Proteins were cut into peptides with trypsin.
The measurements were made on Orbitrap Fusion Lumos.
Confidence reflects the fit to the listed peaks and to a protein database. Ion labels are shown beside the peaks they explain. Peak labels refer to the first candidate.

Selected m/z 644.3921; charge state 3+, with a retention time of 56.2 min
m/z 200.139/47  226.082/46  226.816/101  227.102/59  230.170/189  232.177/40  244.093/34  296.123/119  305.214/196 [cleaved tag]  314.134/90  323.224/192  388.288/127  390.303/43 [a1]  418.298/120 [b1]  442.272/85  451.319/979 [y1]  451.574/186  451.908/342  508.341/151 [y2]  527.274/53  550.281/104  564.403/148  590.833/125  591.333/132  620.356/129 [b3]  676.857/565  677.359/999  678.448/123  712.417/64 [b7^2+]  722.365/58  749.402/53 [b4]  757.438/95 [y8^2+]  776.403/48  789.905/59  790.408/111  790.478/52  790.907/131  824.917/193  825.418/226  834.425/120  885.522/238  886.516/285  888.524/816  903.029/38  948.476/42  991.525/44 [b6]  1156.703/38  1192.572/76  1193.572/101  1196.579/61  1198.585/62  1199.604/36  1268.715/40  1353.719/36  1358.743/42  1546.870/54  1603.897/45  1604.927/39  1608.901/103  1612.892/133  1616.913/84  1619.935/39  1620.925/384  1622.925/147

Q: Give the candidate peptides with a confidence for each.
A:
1. (tmtpro)-LSDEELK(tmtpro)GK(tmtpro) (99%)

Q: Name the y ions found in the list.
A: y1, y2 and y8.

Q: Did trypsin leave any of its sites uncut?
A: Missed cleavages: 1; C-terminal to K7.

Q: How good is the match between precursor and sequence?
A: The error is -0.6 ppm, given a calculated m/z of 644.3925.

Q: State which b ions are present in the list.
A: b1, b3, b4, b6 and b7.